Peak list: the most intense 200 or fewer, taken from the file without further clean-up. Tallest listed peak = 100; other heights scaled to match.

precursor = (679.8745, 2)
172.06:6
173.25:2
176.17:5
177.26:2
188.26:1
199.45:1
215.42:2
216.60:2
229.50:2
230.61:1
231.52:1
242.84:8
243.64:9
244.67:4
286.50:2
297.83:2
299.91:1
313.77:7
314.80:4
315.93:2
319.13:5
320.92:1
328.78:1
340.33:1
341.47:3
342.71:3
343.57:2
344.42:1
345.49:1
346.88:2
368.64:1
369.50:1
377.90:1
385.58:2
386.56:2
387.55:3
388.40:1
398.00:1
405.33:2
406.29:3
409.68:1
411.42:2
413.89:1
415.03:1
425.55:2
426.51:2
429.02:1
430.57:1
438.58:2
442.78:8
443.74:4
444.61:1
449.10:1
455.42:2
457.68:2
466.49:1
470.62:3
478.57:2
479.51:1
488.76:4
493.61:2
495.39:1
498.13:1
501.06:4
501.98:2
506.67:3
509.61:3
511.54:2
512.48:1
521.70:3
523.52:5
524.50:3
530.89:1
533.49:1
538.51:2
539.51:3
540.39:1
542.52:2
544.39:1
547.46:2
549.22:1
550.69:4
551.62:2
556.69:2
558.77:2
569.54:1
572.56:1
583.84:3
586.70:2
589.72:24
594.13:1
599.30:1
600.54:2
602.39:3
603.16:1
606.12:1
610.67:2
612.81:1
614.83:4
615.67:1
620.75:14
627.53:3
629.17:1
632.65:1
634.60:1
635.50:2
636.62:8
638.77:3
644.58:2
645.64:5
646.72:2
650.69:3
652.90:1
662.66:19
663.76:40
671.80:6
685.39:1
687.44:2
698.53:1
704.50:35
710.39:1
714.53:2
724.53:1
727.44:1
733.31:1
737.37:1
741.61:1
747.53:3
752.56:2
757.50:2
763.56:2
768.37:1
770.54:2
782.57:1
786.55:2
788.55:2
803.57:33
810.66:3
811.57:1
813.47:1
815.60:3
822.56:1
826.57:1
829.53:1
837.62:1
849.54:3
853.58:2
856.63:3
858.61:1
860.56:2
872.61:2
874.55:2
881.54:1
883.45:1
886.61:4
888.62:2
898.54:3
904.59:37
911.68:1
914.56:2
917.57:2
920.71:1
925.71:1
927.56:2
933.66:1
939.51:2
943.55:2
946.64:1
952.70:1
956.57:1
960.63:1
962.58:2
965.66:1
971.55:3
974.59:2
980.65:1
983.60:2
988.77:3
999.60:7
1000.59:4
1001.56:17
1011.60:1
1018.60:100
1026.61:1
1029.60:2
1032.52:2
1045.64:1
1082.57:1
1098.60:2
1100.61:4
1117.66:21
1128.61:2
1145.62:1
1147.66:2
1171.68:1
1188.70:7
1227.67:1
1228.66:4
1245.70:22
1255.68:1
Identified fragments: 704.50 -> y6, 803.57 -> y7, 904.59 -> y8, 1018.60 -> y9, 1117.66 -> y10, 1188.70 -> y11, 1245.70 -> y12, 886.61 -> y8-H2O, 1001.56 -> y9-NH3, 1100.61 -> y10-NH3
Peptide call: IGAVNTVDFGPLR
ID confidence: 0.99
Chemical formula: C61H99N17O18; Monoisotopic mass: 1357.7354 Da; Intensity explained: 36%

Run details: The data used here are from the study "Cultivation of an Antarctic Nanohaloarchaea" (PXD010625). Experimental condition: run type: fraction series; organism: Candidatus Nanohaloarchaeum antarcticus with Halorubrum lacusprofundi (enrichment co-culture); material: cells (whole cell protein extract); extract: SDS-PAGE gel slice, in-gel trypsin digest; fraction: gel slice below 52 kDa. The peptides come from proteins digested with trypsin. The mass spectrometer used for acquisition was Orbitrap Fusion Lumos. Fragment tolerance: 0.5 m/z.